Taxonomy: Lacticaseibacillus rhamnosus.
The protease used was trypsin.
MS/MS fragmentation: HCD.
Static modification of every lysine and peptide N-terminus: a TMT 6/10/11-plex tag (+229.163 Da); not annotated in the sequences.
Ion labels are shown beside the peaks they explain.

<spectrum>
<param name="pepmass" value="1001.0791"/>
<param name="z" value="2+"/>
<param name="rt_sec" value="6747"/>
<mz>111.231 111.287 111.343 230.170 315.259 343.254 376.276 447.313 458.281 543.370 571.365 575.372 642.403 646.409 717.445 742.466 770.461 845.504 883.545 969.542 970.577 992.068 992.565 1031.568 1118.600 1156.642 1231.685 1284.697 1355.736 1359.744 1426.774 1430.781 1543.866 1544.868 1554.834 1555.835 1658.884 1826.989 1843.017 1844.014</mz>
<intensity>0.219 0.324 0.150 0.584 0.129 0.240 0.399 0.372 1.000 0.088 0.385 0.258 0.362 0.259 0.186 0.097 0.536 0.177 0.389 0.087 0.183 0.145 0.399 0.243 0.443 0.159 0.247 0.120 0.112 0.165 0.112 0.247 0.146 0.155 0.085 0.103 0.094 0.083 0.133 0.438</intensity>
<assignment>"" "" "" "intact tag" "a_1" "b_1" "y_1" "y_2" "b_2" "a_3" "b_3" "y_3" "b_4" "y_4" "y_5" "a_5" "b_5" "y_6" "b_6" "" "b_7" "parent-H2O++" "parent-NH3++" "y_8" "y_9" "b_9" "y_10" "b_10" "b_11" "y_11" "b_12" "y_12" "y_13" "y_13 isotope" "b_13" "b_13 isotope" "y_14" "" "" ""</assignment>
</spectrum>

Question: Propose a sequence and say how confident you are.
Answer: LDIAQLSGEQAAQAK [99%]

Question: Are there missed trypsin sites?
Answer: Zero.

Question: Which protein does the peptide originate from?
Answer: Peptide ABC transporter substrate-binding protein (BWR10_09865, A0A853J5K3), residues 260 to 274; it is shared, with other genes numbering 1.

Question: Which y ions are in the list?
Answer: y1, y2, y3, y4, y5, y6, y8, y9, y10, y11, y12, y13 and y14.